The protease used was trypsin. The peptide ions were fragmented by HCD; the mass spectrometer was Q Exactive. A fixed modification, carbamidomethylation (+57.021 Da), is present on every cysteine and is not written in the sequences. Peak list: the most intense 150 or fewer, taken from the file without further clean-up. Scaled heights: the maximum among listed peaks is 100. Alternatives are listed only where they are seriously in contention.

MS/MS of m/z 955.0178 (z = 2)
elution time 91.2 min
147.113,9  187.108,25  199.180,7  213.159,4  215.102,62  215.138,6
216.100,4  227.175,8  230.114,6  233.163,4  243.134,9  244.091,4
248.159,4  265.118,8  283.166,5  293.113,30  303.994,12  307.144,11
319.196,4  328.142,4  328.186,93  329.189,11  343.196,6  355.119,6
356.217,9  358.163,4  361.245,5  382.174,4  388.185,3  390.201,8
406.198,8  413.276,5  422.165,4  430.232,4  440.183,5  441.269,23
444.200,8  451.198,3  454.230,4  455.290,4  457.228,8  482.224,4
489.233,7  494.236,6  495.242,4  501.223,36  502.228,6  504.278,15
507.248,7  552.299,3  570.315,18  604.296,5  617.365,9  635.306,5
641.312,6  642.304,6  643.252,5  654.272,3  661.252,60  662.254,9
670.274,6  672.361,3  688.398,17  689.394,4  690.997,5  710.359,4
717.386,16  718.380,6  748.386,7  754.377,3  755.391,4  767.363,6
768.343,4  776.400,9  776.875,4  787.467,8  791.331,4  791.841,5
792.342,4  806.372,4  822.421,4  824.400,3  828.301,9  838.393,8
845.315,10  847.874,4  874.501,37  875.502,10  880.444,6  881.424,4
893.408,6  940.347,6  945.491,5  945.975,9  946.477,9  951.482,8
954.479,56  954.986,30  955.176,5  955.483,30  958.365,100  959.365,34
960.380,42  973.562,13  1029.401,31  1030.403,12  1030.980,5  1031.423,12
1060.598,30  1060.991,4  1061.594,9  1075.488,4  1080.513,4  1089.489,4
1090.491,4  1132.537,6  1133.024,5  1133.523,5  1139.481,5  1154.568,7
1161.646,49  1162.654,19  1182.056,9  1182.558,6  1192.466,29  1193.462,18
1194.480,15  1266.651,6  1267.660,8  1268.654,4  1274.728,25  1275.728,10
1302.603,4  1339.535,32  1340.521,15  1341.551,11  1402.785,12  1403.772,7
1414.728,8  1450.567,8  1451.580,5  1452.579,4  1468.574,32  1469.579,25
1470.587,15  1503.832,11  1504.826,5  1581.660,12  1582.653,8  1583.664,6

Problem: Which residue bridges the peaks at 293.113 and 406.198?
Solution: That is a gap of 113.085, so it matches leucine or isoleucine (L/I) (residue mass 113.084).

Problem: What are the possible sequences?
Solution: YELTQLTSVSVALGQTAK (prob. 99%)

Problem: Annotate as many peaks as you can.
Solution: 1161.646 (y(12)) | 874.501 (y(9)) | 1060.598 (y(11)) | 293.113 (b(2)) | 1274.728 (y(13)) | 1162.654 (y(12) isotope) | 688.398 (y(7)) | 504.278 (y(5)) | 973.562 (y(10)) | 1402.785 (y(14)) | 1503.832 (y(15)) | 1275.728 (y(13) isotope) | 875.502 (y(9) isotope) | 617.365 (y(6)) | 1061.594 (y(11) isotope) | 147.113 (y(1)) | 787.467 (y(8)) | 265.118 (a(2)) | 406.198 (b(3)) | 507.248 (b(4)) | 748.386 (b(6)) | 489.233 (b(4)-H2O) | 343.196 (int(LTQ)) | 1504.826 (y(15) isotope) | 635.306 (b(5)) | 430.232 (y(4)-NH3) | 319.196 (y(3)) | 388.185 (b(3)-H2O)

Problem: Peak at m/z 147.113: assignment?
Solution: m/z 147.113, ion y(1), the last residue (K), charge 1+.